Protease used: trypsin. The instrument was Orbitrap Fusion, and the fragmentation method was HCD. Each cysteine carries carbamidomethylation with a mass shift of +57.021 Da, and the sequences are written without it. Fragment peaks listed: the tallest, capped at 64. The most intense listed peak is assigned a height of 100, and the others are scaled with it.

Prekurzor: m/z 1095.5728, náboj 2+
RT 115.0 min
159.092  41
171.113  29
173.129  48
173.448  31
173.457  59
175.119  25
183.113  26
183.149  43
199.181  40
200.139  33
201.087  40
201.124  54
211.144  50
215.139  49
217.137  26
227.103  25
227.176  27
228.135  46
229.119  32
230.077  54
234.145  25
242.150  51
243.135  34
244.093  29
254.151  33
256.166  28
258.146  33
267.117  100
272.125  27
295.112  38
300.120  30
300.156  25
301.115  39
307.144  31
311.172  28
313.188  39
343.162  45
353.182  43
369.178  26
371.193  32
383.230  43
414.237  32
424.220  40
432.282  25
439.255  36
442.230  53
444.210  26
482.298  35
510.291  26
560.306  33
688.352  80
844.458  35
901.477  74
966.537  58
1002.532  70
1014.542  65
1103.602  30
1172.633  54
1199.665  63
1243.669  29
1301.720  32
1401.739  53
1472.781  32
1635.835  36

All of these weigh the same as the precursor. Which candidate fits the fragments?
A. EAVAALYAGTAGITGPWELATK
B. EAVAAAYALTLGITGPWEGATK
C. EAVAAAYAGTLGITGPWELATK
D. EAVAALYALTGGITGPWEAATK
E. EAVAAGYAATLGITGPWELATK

The answer is A. Count the b and y ions that match: 13 for A, 4 for B, 9 for C, 7 for D and 9 for E.

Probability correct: 0.99
Fragment annotation:
159.092 imm. W
201.087 b2
242.150 int. AVA
256.166 int. AAL
300.156 b3
313.188 int. AVAA
353.182 b4-H2O
371.193 b4
414.237 a5
424.220 b5-H2O
432.282 y4
442.230 b5
844.458 y7
901.477 y8
1002.532 y9
1172.633 y11
1243.669 y12
1401.739 y14
1472.781 y15
1635.835 y16